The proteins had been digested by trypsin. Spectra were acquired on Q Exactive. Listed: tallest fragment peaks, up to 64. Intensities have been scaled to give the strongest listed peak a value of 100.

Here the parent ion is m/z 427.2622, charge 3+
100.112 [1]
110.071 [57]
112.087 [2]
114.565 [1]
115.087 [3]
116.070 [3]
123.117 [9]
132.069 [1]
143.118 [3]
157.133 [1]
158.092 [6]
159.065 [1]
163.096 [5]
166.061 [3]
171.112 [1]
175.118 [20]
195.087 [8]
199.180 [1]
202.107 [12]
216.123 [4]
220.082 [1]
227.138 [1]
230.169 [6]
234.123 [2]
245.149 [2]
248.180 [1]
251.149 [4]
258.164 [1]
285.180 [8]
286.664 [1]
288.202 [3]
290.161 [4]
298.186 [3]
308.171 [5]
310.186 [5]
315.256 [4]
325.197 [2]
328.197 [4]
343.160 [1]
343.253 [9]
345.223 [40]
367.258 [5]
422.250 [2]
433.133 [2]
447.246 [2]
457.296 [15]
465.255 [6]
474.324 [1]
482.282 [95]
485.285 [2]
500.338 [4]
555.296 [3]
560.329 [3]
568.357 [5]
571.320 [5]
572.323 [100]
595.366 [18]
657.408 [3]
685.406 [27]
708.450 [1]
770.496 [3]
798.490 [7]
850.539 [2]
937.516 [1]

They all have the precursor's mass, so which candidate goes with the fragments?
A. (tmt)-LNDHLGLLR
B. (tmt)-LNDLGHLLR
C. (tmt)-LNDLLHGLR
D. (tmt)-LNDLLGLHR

C
Count the b and y ions that match: 7 for A, 10 for B, 13 for C and 11 for D.

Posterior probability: 0.99
Fragment ions: {"175.118": "y_1", "288.202": "y_2", "345.223": "y_3", "482.282": "y_4", "595.366": "y_5", "298.186": "y_5++", "708.450": "y_6", "937.516": "y_8", "343.253": "b_1", "457.296": "b_2", "572.323": "b_3", "685.406": "b_4", "798.490": "b_5", "158.092": "y_1-NH3", "328.197": "y_3-NH3", "465.255": "y_4-NH3", "555.296": "b_3-NH3", "315.256": "a_1", "657.408": "a_4", "770.496": "a_5", "143.118": "int(GL-CO)", "171.112": "int(GL)", "195.087": "int(HG)", "251.149": "int(LH)", "308.171": "int(LHG)", "343.160": "int(NDL)", "110.071": "immonium H", "112.087": "immonium R-NH3", "230.169": "cleaved tag"}